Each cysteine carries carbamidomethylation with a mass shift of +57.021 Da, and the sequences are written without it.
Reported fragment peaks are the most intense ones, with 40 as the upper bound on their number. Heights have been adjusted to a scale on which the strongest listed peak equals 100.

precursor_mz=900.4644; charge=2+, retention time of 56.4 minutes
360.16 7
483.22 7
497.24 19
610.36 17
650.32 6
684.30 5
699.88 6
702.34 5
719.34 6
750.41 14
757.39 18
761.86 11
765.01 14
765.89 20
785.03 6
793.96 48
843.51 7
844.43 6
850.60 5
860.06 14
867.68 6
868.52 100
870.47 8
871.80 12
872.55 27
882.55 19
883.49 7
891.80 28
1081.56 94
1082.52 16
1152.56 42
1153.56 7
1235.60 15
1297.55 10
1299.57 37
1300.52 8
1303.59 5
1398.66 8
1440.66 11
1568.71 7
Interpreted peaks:
360.16 → y3
497.24 → y4
610.36 → y5
757.39 → y6
870.47 → y7
1081.56 → y9
1152.56 → y10
1299.57 → y11
650.32 → y11++
1398.66 → y12
699.88 → y12++
750.41 → y13++
793.96 → y14++
843.51 → y15++
719.34 → b7
1303.59 → b12
1440.66 → b13
483.22 → b5-H2O
702.34 → b7-NH3
1082.52 → y9 iso1
1153.56 → y10 iso1
1300.52 → y11 iso1
Rank 1: NVSTVM(+15.99)APNLFLHQGR, almost certain
PTMs: oxidation on M6
Molecular formula: C78H126N24O23S
Mass error: -0.3 ppm
Explained intensity: 56%
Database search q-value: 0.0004
Measured neutral mass: 1798.914 Da
Order not fixed by the main ion series: P8-N9, Q14-R16

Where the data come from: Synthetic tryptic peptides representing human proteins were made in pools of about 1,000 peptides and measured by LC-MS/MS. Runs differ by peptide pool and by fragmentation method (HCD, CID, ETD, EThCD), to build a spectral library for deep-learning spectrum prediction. Conditions of this sample: run type: standard; material: synthetic tryptic peptide pool. Recorded with CID fragmentation (instrument: Orbitrap Fusion ETD). Expect fragment mass errors of up to 0.5 m/z. The sample consists of synthetic peptides.